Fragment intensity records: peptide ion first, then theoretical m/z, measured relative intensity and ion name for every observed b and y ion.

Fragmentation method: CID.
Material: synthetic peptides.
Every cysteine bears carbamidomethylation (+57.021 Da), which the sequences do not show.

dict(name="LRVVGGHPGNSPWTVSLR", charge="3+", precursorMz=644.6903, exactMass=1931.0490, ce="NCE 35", mzs=[185.134, 263.179, 270.192, 288.179, 288.203, 360.219, 369.261, 375.235, 381.219, 408.746, 429.745, 437.256, 468.329, 473.261, 474.303, 494.278, 525.351, 530.283, 537.794, 575.351, 582.372, 586.320, 607.320, 679.360, 704.360, 719.431, 729.884, 732.871, 761.430, 779.418, 782.405, 831.939, 858.483, 873.505, 879.476, 945.515, 987.548, 1059.558, 1074.580, 1116.580, 1171.633, 1213.632], intensities=[0.01, 0.01, 0.02, 0.01, 0.01, 0.09, 0.01, 0.06, 0.01, 0.01, 0.06, 0.08, 0.01, 0.01, 0.04, 0.14, 0.01, 0.01, 0.21, 0.09, 0.06, 0.02, 0.80, 0.02, 0.01, 1.00, 0.03, 0.03, 0.06, 0.03, 0.02, 0.07, 0.37, 0.01, 0.02, 0.10, 0.01, 0.06, 0.01, 0.05, 0.01, 0.05], ann=["b3(2+)", "b5(2+)", "b2", "y5(2+)", "y2", "b7(2+)", "b3", "y3", "y6(2+)", "b8(2+)", "y7(2+)", "b9(2+)", "b4", "y8(2+)", "y4", "b10(2+)", "b5", "y9(2+)", "b11(2+)", "y5", "b6", "b12(2+)", "y11(2+)", "b13(2+)", "y13(2+)", "b7", "b14(2+)", "y14(2+)", "y6", "b15(2+)", "y15(2+)", "y16(2+)", "y7", "b9", "b17(2+)", "y8", "b10", "y9", "b11", "y10", "b12", "y11"])

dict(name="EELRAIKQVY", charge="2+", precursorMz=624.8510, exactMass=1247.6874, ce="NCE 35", mzs=[182.081, 259.092, 281.150, 361.216, 372.177, 409.208, 420.751, 439.266, 484.780, 495.808, 528.278, 534.314, 537.303, 560.330, 599.315, 650.387, 712.399, 721.424, 840.494, 877.525, 968.552, 990.609, 1067.621, 1119.652], intensities=[0.08, 0.03, 0.16, 0.01, 0.01, 0.10, 0.05, 0.02, 0.64, 0.74, 0.11, 0.99, 0.26, 0.16, 0.11, 0.02, 1.00, 0.03, 1.00, 0.03, 0.28, 0.03, 0.02, 0.01], ann=["y1", "b2", "y2", "y6(2+)", "b3", "y3", "b7(2+)", "y7(2+)", "b8(2+)", "y8(2+)", "b4", "b9(2+)", "y4", "y9(2+)", "b5", "y5", "b6", "y6", "b7", "y7", "b8", "y8", "b9", "y9"])

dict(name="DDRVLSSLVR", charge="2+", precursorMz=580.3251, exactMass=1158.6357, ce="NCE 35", mzs=[175.119, 231.061, 274.187, 281.171, 300.161, 387.162, 387.193, 387.248, 387.271, 443.735, 465.298, 474.303, 486.231, 493.269, 522.812, 561.336, 599.315, 674.420, 686.347, 773.379, 773.488, 886.463, 929.589, 985.531], intensities=[0.02, 0.01, 0.01, 0.01, 0.01, 0.03, 0.03, 0.03, 0.03, 0.01, 0.55, 0.01, 0.01, 0.01, 1.00, 0.05, 0.01, 0.08, 0.01, 0.09, 0.09, 0.04, 0.01, 0.05], ann=["y1", "b2", "y2", "y5(2+)", "b5(2+)", "b3", "b7(2+)", "y7(2+)", "y3", "b8(2+)", "y8(2+)", "y4", "b4", "b9(2+)", "y9(2+)", "y5", "b5", "y6", "b6", "b7", "y7", "b8", "y8", "b9"])

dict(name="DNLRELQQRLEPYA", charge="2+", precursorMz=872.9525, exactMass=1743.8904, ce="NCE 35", mzs=[253.118, 343.161, 350.171, 435.227, 479.214, 499.257, 499.262, 559.304, 577.307, 592.298, 628.305, 633.849, 698.371, 701.875, 741.389, 746.897, 748.399, 758.418, 815.439, 828.429, 869.448, 876.457, 997.506, 1004.516, 1117.600, 1153.607, 1246.643, 1266.691, 1395.734, 1402.744, 1492.787, 1515.828], intensities=[0.01, 0.01, 0.04, 0.01, 0.01, 0.03, 0.03, 0.01, 0.06, 0.01, 0.02, 0.04, 0.24, 0.01, 0.03, 0.01, 0.02, 0.04, 1.00, 0.05, 0.01, 0.01, 0.02, 0.03, 0.05, 0.01, 0.05, 0.01, 0.01, 0.01, 0.01, 0.01], ann=["y2", "b3", "y3", "b7(2+)", "y4", "b8(2+)", "b4", "y9(2+)", "b9(2+)", "y5", "b5", "b10(2+)", "b11(2+)", "y11(2+)", "b6", "b12(2+)", "y6", "y12(2+)", "y13(2+)", "b13(2+)", "b7", "y7", "b8", "y8", "y9", "b9", "y10", "b10", "b11", "y11", "b12", "y12"])

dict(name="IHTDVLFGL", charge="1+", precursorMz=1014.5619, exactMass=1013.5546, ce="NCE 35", mzs=[336.192, 352.198, 449.276, 467.225, 548.344, 566.293, 663.371, 679.377, 764.419, 826.446, 883.467, 901.478], intensities=[0.03, 0.02, 0.02, 0.05, 0.13, 0.28, 0.01, 0.45, 0.04, 1.00, 0.47, 0.10], ann=["y3", "b3", "y4", "b4", "y5", "b5", "y6", "b6", "y7", "b7", "b8", "y8"])

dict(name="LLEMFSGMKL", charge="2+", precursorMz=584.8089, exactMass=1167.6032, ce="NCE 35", mzs=[227.175, 260.197, 268.149, 341.683, 356.218, 391.237, 407.204, 448.259, 487.258, 519.262, 528.267, 535.291, 634.327, 682.359, 721.359, 778.380, 813.400, 909.421, 942.442, 1037.516, 1055.526], intensities=[0.15, 0.09, 0.01, 0.08, 0.12, 0.02, 0.01, 0.10, 0.06, 1.00, 0.20, 0.15, 0.08, 0.13, 0.05, 0.02, 0.14, 0.22, 0.43, 0.19, 0.03], ann=["b2", "y2", "y5(2+)", "y6(2+)", "b3", "y3", "y7(2+)", "y4", "b4", "b9(2+)", "y9(2+)", "y5", "b5", "y6", "b6", "b7", "y7", "b8", "y8", "b9", "y9"])